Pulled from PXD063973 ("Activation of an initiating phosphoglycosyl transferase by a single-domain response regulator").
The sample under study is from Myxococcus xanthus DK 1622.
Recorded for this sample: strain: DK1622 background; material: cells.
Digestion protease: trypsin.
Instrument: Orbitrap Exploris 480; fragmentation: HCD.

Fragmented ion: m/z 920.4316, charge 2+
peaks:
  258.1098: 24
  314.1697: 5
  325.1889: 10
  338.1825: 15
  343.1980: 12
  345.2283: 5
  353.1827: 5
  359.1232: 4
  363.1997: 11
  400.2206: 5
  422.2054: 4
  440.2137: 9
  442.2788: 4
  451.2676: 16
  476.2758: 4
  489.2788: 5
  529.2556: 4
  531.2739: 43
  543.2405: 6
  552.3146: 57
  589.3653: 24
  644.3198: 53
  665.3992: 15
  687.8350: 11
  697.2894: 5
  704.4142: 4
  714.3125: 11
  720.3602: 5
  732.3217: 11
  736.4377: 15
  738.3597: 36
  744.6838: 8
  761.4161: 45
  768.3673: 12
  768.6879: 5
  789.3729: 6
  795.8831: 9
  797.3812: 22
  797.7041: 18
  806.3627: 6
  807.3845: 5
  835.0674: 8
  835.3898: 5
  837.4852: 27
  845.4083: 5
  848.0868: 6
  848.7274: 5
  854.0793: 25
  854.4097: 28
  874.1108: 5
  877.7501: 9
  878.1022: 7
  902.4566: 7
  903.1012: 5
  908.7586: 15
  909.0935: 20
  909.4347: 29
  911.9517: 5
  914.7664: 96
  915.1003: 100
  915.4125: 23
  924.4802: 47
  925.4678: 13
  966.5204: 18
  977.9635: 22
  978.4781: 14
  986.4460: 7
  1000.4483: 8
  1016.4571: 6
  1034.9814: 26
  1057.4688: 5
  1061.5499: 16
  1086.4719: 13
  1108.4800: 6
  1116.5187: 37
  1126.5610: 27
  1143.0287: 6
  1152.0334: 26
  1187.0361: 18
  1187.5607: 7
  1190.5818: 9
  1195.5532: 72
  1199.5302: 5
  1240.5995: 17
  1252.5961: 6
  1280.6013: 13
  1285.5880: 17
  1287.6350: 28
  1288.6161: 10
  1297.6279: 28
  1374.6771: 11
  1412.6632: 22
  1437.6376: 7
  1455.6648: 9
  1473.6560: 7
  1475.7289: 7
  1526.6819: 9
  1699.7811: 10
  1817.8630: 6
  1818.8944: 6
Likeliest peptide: ALENDGNC[+57.0215]ETAITLYR
P(correct): 0.99
Theoretical neutral mass: 1838.8469 Da; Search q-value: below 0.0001; Observed mass: 1838.849 Da
Annotated peaks:
b3 314.1697
y2 338.1825
y3 451.2676
b5 543.2405
y4 552.3146
y5 665.3992
b7-NH3 697.2894
b7 714.3125
y6 736.4377
y7 837.4852
y8 966.5204
y9 1126.5610
y10 1240.5995
y11-NH3 1280.6013
y11 1297.6279
y12 1412.6632
y13 1526.6819
Further peaks fit a co-eluting peptide: EAGLSAYNHNLDTSPEHYGDIISTR (3+), giving b3 258.1098, y3 363.1997, y5 589.3653, y7 761.4161, y8 924.4802, b10 1057.4688, y10 1190.5818, b12 1285.5880, y11 1287.6350, b14 1473.6560, y16 1817.8630